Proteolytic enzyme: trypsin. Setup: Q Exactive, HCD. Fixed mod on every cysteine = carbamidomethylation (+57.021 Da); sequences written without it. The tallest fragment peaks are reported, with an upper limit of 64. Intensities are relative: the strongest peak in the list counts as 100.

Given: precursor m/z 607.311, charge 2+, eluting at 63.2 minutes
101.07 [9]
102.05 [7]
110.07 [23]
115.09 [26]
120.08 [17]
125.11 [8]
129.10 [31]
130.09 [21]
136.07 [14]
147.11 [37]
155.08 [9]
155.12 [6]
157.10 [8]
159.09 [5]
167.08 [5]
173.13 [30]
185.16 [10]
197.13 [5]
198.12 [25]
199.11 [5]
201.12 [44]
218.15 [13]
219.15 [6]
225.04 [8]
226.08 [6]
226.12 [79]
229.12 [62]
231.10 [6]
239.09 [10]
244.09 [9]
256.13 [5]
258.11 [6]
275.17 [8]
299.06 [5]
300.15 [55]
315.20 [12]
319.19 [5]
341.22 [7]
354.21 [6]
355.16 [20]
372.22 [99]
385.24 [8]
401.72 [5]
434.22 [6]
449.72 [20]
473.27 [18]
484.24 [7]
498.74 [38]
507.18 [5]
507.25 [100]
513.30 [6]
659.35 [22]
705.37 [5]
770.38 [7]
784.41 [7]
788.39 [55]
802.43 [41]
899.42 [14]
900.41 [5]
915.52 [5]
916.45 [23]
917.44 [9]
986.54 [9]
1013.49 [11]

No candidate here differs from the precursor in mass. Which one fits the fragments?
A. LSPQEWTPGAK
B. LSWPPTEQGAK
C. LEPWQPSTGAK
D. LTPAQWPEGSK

Option A: LSPQEWTPGAK. Matching b and y ions: 11 for A, 6 for B, 3 for C and 1 for D.

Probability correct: 99%
Peak annotations:
- imm(Q), 101.07
- imm(E), 102.05
- y(1)-H2O, 129.10
- y(1)-NH3, 130.09
- y(1), 147.11
- PG internal, 155.08
- imm(W), 159.09
- a(2), 173.13
- PQ-CO internal, 198.12
- TP internal, 199.11
- b(2), 201.12
- y(2), 218.15
- PQ internal, 226.12
- TPG internal, 256.13
- QE internal, 258.11
- y(3), 275.17
- y(4)-H2O, 354.21
- PQE internal, 355.16
- y(4), 372.22
- y(8)-H2O^2, 449.72
- y(5), 473.27
- y(9)-NH3^2, 498.74
- y(9)^2, 507.25
- y(6), 659.35
- y(7)-H2O, 770.38
- y(7), 788.39
- y(8)-NH3, 899.42
- y(8), 916.45
- y(9), 1013.49